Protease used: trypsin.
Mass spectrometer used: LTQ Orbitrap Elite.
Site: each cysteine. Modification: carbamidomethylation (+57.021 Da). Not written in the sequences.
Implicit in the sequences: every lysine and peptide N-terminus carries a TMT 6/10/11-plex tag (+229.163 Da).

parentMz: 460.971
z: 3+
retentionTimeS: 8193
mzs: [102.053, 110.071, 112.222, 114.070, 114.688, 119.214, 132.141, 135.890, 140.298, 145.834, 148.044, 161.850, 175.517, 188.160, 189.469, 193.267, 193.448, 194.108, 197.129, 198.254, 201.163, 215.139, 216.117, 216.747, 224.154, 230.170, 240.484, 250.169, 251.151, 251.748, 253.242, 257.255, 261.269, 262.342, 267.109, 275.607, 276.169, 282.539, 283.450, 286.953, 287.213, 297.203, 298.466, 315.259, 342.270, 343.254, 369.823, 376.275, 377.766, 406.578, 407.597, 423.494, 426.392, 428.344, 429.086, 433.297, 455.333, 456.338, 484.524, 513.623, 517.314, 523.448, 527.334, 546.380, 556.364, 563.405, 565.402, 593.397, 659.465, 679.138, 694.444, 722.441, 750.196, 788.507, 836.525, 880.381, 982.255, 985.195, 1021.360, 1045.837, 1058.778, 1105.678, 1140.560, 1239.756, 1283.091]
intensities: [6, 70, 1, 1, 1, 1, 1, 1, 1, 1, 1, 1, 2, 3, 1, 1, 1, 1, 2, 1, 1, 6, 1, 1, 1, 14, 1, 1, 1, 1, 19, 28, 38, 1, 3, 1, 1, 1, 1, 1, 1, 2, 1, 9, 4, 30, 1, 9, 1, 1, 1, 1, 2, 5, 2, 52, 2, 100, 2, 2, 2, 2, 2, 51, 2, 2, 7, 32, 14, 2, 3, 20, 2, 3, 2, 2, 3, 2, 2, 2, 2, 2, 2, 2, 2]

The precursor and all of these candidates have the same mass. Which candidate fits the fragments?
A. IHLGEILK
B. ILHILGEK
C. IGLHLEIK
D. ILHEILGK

Pick D, ILHEILGK.

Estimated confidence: 99%
Marked peaks:
Imm-H 110.071
cleaved tag 230.170
LH internal 251.151
HE internal 267.109
b3^2 297.203
a1 315.259
b1 343.254
y1 376.275
a2 428.344
y2 433.297
b2 456.338
y3 546.380
a3 565.402
b3 593.397
y4 659.465
a4 694.444
b4 722.441
y5 788.507